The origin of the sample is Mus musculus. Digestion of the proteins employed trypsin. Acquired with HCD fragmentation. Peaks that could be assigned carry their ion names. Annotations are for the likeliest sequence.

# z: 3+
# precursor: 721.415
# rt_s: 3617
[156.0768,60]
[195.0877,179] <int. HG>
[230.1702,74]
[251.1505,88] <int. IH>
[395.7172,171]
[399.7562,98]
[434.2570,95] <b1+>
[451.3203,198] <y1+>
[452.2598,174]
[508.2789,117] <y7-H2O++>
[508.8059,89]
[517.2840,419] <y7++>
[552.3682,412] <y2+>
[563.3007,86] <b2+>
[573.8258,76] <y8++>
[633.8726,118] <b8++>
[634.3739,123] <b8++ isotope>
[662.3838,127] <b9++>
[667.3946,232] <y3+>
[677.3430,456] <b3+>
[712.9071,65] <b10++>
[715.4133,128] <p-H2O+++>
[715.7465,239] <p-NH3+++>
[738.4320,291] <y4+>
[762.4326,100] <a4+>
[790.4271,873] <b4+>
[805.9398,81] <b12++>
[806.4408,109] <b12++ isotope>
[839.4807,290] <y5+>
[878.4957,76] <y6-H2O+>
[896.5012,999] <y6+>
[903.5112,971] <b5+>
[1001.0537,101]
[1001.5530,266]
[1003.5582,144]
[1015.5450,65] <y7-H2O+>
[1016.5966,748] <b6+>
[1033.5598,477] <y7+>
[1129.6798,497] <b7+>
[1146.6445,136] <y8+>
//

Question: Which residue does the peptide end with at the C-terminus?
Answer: K (lysine).

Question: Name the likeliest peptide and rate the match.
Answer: [+304.2071]-EENLLIIHGTADTK[+304.2071]
Posterior probability: 99%

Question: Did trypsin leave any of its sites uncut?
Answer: None were missed.